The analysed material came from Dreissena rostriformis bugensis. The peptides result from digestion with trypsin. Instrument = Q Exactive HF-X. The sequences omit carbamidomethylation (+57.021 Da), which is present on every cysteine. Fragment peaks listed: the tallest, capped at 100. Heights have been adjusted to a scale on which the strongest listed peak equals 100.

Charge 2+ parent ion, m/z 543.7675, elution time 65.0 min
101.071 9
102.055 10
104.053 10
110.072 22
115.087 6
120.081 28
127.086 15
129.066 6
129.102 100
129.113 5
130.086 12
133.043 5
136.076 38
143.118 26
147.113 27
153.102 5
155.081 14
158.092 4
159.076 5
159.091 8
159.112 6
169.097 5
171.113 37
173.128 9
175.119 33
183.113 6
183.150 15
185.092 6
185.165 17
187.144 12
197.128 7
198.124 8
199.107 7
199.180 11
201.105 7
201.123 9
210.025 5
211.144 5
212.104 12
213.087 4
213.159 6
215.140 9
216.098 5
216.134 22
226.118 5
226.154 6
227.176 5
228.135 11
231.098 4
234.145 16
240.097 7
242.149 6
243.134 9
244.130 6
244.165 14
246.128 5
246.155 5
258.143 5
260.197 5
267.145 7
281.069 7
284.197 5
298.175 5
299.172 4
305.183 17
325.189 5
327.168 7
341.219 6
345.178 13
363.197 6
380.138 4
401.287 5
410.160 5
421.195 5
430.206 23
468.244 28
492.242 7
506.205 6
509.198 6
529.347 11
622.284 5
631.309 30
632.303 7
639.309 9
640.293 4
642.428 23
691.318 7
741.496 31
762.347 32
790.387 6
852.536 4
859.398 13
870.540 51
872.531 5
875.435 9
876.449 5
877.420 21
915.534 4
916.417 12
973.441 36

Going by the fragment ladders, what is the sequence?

For precursor m/z 543.7675 and charge 2+: neutral mass 1085.520 Da.

From the C-terminus, the y series, with water plus one proton (19.018) as its origin:
y1 147.113: +128.095 = K
y2 234.145: +87.032 = S
y3 305.183: +71.038 = A
y4 468.244: +163.061 = Y
y6 762.347: +294.103 = a gap that may be F + M(+15.99), or M + Y (this step gives no order)
y7 859.398: +97.051 = P
y8 916.417: +57.019 = G
y9 973.441: +57.024 = G
MH+ - last y ion: 113.09 = L/I

Starting from a proton (1.007), the b series reads from the N-terminus:
b2 171.113: +170.106 = a gap that may be A + V, or G + L/I (this step gives no order)
b3 228.135: +57.022 = G
b4 325.189: +97.054 = P

Result: LGGP[gap 294.103]YASK, incomplete where a mass is shown. I and L are not distinguished.

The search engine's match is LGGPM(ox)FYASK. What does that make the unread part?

- M(ox)F: calculated 294.104, observed 294.103
The peptide's calculated mass is 1085.522 Da.

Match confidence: 0.98
Marked peaks: 104.053 -> immonium M | 120.081 -> immonium F | 129.102 -> y1-H2O | 130.086 -> y1-NH3 | 136.076 -> immonium Y | 143.118 -> a2 | 147.113 -> y1 | 153.102 -> b2-H2O | 171.113 -> b2 | 212.104 -> int. GGP | 216.134 -> y2-H2O | 228.135 -> b3 | 234.145 -> y2 | 305.183 -> y3 | 325.189 -> b4 | 421.195 -> y7-H2O++ | 430.206 -> y7++ | 468.244 -> y4 | 762.347 -> y6 | 859.398 -> y7 | 916.417 -> y8 | 973.441 -> y9